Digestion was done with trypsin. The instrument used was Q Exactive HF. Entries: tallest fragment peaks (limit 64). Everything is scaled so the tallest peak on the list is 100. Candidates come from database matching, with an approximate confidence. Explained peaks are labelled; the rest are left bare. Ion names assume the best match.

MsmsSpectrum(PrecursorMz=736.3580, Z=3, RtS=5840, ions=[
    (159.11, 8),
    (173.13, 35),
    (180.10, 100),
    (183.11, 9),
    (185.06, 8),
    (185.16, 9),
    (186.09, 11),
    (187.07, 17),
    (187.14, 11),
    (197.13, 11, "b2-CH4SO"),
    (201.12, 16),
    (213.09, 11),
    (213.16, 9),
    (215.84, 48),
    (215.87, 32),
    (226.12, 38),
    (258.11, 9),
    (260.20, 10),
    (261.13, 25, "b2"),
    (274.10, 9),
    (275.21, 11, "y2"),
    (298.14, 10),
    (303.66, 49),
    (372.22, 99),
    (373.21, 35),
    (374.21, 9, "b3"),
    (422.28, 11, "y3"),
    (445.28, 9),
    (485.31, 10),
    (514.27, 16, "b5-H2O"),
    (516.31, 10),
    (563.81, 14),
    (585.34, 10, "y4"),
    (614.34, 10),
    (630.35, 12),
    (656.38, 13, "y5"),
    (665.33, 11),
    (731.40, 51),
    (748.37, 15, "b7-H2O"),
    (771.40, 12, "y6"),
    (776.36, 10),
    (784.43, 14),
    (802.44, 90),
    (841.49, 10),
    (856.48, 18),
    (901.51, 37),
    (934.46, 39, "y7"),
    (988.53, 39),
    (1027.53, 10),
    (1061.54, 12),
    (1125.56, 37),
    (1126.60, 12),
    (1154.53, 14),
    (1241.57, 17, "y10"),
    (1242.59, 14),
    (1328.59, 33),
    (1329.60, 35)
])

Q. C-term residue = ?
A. The residue is lysine (K).

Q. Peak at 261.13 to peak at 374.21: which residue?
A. Measured gap 113.08 versus residue mass 113.08: a match to leucine or isoleucine (L/I).

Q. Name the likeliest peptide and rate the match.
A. IM(+15.99)LGTFSLSSGYYDAYFKK (0.90)
Probably co-isolated: SGETEDSTIADISVATNAGQIK (3+, m/z 736.36): 260.20 (y2); 274.10 (b3); 445.28 (y4); 516.31 (y5); 630.35 (y6); 731.40 (y7); 802.44 (y8); 901.51 (y9)